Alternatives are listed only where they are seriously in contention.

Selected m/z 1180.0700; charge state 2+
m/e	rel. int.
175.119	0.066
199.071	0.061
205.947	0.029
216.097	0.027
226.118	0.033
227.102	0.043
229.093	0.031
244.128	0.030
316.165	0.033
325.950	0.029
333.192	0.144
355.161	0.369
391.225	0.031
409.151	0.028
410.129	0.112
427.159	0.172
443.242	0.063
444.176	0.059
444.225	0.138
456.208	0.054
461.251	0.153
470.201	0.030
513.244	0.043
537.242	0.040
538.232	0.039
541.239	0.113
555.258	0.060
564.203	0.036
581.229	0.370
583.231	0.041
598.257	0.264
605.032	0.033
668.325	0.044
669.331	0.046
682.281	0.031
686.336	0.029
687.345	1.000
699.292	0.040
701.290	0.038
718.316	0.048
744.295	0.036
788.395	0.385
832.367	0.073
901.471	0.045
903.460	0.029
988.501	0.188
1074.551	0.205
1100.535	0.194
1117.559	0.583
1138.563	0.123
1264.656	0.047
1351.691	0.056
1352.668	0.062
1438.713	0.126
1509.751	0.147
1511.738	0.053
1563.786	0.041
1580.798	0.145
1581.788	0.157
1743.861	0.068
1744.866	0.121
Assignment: [Carbamyl]-QSNNKYAASSYLSLTPEQWK at M+1
Estimated probability: 0.50
Could also be: [Carbamyl]-QSN[Deamidated]NKYAASSYLSLTPEQWK, 0.15; [Carbamyl]-QSNN[Deamidated]KYAASSYLSLTPEQWK, 0.15; [Carbamyl]-Q[Deamidated]SNNKYAASSYLSLTPEQWK, 0.05
Neutral mass: 2358.125 Da (M+1 peak)
Fragment matches (first sequence): 227.102 int(PE) | 229.093 int(NN) | 316.165 y2-NH3 | 333.192 y2 | 355.161 int(PEQ) | 443.242 y3-H2O | 444.225 y3-NH3 | 456.208 int(TPEQ) | 461.251 y3 | 541.239 int(PEQW) | 598.257 b5-NH3 | 669.331 y5-H2O | 687.345 y5 | 788.395 y6 | 832.367 b7-NH3 | 901.471 y7 | 988.501 y8 | 1264.656 y10 | 1351.691 y11 | 1438.713 y12 | 1509.751 y13 | 1563.786 y14-NH3 | 1580.798 y14 | 1743.861 y15 | 1744.866 y15 iso1

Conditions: In terms of species, the sample is from Homo sapiens. Proteins were cut into peptides with trypsin. MS2 fragmentation method: HCD.